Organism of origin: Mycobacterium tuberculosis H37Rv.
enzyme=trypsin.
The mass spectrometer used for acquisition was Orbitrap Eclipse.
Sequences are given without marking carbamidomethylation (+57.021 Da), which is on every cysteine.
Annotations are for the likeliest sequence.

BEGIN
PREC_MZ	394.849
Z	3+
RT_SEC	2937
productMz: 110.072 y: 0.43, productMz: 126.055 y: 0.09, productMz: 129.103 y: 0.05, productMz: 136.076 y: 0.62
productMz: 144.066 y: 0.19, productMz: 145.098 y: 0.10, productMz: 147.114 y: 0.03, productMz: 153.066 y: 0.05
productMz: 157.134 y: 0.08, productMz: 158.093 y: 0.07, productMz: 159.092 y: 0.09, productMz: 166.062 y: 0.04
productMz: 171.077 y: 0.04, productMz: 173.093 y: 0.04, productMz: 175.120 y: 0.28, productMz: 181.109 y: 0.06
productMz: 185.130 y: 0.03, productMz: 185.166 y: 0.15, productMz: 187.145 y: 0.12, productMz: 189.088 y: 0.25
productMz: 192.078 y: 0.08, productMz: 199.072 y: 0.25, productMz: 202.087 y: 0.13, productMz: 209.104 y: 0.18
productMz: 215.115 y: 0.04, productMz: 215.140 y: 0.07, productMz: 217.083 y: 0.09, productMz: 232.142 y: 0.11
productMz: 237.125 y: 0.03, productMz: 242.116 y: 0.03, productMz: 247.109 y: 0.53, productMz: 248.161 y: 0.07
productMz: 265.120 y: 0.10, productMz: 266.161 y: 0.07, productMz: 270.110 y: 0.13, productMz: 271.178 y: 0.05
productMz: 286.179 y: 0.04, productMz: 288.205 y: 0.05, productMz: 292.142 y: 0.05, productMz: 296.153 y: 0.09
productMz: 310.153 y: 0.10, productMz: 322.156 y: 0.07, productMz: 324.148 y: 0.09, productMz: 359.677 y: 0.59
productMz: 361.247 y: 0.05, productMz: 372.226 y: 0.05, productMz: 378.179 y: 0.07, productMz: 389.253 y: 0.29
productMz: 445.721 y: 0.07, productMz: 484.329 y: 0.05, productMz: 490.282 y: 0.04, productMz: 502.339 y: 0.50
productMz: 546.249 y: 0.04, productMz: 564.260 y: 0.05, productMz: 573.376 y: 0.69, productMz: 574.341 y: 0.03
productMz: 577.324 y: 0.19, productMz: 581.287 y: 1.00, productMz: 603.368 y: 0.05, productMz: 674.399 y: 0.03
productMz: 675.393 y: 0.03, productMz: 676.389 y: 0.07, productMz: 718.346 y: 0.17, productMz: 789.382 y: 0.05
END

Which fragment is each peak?
imm(H) at 110.072, imm(Y) at 136.076, y1-NH3 at 158.093, imm(W) at 159.092, y1 at 175.120, y2-NH3 at 215.115, y2 at 232.142, a2 at 265.120, internal TAH-H2O at 292.142, internal TAH at 310.153, y5++ at 359.677, y3-NH3 at 378.179, y7++ at 445.721, y4-NH3 at 564.260, y4 at 581.287, y5 at 718.346, y6 at 789.382

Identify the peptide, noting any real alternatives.
EYTAHWYGR (firm, 99%)

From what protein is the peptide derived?
Transketolase (tkt, P9WG25), residues 425 to 433.

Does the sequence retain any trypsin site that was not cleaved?
None were missed.

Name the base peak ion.
The ion y4 gives the peak at m/z 581.287; it corresponds to the last 4 residues (WYGR), charge 1+.